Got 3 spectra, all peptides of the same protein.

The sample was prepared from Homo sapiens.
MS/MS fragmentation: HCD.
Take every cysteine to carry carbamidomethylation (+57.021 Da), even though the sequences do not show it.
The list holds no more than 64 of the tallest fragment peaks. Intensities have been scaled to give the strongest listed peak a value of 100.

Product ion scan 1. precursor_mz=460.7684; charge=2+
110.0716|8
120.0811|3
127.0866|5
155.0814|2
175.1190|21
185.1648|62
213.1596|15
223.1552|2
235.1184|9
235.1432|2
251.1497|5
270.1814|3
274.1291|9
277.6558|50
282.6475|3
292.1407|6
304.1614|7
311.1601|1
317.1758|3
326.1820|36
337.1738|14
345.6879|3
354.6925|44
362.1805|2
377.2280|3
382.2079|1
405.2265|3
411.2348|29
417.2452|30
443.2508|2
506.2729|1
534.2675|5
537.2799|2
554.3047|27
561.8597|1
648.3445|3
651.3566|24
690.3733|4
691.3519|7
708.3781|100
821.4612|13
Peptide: VLGPHLER
Chance of being right: 0.99
Peak identities: Imm-H (110.0716), int GP-CO (127.0866), int GP (155.0814), y1 (175.1190), a2 (185.1648), b2 (213.1596), int HL-CO (223.1552), int PH (235.1184), int HL (251.1497), b3 (270.1814), y4++ (277.6558), int GPH (292.1407), y2 (304.1614), y5-H2O++ (317.1758), y5++ (326.1820), y6-H2O++ (345.6879), y6++ (354.6925), int LGPH (405.2265), y7++ (411.2348), y3 (417.2452), y4-NH3 (537.2799), y4 (554.3047), y5 (651.3566), y6-H2O (690.3733), y6-NH3 (691.3519), y6 (708.3781), y7 (821.4612)

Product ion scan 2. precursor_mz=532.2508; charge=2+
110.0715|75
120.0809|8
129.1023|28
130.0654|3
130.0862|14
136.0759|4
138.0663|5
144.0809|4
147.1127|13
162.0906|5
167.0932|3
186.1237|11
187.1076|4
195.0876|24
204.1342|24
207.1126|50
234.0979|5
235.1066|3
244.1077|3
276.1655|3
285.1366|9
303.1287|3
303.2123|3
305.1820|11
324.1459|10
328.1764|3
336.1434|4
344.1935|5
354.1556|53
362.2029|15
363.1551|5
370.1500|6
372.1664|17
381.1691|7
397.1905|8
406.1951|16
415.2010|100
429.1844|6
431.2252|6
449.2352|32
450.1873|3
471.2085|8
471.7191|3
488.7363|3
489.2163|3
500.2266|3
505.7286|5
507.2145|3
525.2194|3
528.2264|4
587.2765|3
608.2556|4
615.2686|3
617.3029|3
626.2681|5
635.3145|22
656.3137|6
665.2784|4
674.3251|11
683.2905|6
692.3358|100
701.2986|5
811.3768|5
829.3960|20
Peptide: SFHGWSGTGK
Chance of being right: 0.99
Peak identities: Imm-H (110.0715), Imm-F (120.0809), y1-H2O (129.1023), y1-NH3 (130.0862), y1 (147.1127), int HG-CO (167.0932), y2-H2O (186.1237), y2-NH3 (187.1076), int HG (195.0876), y2 (204.1342), a2 (207.1126), b2 (235.1066), int GW (244.1077), int FH (285.1366), int SGTG (303.1287), y3 (305.1820), y4-H2O (344.1935), b3-H2O (354.1556), y4 (362.2029), b3 (372.1664), int HGW (381.1691), y8-H2O++ (406.1951), y8++ (415.2010), b4 (429.1844), y5-H2O (431.2252), y5 (449.2352), y9++ (488.7363), a5 (587.2765), b5 (615.2686), y6-H2O (617.3029), y6 (635.3145), y7-H2O (674.3251), y7 (692.3358), y8-H2O (811.3768), y8 (829.3960)

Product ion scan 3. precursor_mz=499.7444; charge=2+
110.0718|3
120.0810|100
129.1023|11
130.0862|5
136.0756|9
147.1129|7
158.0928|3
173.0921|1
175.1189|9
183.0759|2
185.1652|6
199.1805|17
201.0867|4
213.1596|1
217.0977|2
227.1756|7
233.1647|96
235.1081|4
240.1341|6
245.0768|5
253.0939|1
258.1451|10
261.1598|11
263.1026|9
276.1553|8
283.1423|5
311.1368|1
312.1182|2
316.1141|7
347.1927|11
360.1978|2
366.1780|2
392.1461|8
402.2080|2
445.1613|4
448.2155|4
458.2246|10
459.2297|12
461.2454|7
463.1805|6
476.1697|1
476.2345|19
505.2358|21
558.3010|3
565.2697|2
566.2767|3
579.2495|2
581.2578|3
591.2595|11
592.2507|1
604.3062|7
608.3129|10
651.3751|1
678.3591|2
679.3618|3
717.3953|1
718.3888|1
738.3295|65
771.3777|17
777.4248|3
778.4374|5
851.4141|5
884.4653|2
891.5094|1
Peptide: FIFDEAEK
Chance of being right: 0.99
Peak identities: Imm-F (120.0810), y1-H2O (129.1023), y1-NH3 (130.0862), y1 (147.1129), int EA-CO (173.0921), int EA-H2O (183.0759), int EA (201.0867), a2 (233.1647), int FD-CO (235.1081), int DE (245.0768), y2-H2O (258.1451), b2 (261.1598), int FD (263.1026), y2 (276.1553), int DEA (316.1141), y3 (347.1927), int FDE (392.1461), y4-H2O (458.2246), int FDEA (463.1805), y4 (476.2345), y5 (591.2595), y6 (738.3295), y7 (851.4141)

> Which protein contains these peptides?
Torsin-3A (TOR3A, Q9H497).

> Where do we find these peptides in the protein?
SFHGWSGTGK (164-173), FIFDEAEK (232-239), VLGPHLER (247-254).

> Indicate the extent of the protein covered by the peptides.
26 of 397 residues; coverage 7%.